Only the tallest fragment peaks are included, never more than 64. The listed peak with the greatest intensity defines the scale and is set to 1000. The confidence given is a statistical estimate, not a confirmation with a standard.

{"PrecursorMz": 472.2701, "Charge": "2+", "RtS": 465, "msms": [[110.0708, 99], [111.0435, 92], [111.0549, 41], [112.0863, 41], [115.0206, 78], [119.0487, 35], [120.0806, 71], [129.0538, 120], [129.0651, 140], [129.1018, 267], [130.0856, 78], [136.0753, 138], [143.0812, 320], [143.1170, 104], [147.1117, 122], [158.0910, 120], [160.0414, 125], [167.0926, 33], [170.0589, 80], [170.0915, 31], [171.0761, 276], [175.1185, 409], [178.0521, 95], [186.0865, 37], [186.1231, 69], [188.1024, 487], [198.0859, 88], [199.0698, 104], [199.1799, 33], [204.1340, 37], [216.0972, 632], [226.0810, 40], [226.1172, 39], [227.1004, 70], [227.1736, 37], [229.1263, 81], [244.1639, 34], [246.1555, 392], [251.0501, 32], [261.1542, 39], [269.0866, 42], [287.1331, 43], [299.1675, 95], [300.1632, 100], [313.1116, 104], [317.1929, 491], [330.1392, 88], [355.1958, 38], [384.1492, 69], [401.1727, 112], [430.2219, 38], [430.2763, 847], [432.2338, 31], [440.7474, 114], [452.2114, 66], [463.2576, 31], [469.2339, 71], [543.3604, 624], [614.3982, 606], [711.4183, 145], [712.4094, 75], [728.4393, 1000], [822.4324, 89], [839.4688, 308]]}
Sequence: NTNALIAAR, 0.99
Mods: none
Chemical formula: C39H70N14O13
Calculated mass: 942.5247 Da
Precursor error: +1.0 ppm
Matched intensity: 67%
Backbone bonds with an ion: 7 of 8
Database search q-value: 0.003
Peptide ends: one end was not made by the enzyme
Residues whose order the peaks leave open: N1-T2
Labelled peaks: 175.1185 -> y1, 246.1555 -> y2, 317.1929 -> y3, 430.2763 -> y4, 543.3604 -> y5, 614.3982 -> y6, 728.4393 -> y7, 216.0972 -> b2, 330.1392 -> b3, 401.1727 -> b4, 158.0910 -> y1-NH3, 229.1263 -> y2-NH3, 300.1632 -> y3-NH3, 711.4183 -> y7-NH3, 198.0859 -> b2-H2O, 199.0698 -> b2-NH3, 313.1116 -> b3-NH3, 384.1492 -> b4-NH3, 188.1024 -> a2, 143.0812 -> internal AA, 186.0865 -> internal NA, 199.1799 -> internal LI-CO, 227.1736 -> internal LI, 287.1331 -> internal TNA, 112.0863 -> imm. R-NH3

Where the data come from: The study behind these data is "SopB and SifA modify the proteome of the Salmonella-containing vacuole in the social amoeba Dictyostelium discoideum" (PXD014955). The study's record names Dictyostelium discoideum and Salmonella enterica subsp. enterica serovar Typhimurium str. 14028S. Proteolytic enzyme: trypsin. The instrument in this experiment was Q Exactive; ions were fragmented by HCD.